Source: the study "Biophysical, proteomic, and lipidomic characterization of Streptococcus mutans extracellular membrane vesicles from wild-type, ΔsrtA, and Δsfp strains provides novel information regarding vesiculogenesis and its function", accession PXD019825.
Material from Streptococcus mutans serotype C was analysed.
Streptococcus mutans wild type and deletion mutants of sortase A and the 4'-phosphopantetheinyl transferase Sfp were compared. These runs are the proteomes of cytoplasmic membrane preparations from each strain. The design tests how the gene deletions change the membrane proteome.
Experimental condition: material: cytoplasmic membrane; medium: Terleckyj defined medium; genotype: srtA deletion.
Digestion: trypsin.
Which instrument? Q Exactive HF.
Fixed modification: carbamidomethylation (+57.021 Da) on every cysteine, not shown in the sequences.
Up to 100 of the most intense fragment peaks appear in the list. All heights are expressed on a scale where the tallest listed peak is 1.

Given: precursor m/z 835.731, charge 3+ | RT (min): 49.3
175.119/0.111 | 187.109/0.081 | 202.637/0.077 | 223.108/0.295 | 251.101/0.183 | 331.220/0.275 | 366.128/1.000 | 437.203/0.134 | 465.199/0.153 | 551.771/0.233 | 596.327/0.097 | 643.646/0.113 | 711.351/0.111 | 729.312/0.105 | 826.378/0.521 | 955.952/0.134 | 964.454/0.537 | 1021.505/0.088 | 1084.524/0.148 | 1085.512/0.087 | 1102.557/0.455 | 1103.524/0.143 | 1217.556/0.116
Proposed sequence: SYDVLPPAMAKDDPYSAHTDRR (confidence 90%)
Mods: none
Chemical formula: C108H165N31O36S
Monoisotopic mass: 2504.1754 Da
Explained intensity: 74%
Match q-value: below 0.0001
Protein match: 2,3-bisphosphoglycerate-dependent phosphoglycerate mutase (gpmA, P59161)
Location: 116-137
Species: Streptococcus mutans
Observed mass: 2504.171 Da
Order not shown by the fragments: S1-Y2, P6-D12, P14-D20
What each peak is:
  175.119 y1
  223.108 a2
  251.101 b2
  331.220 y2
  366.128 b3
  437.203 a4
  465.199 b4
  551.771 y9²⁺
  955.952 y17-NH3²⁺
  964.454 y17²⁺
  1084.524 y9-H2O
  1085.512 y9-NH3
  1102.557 y9
  1217.556 y10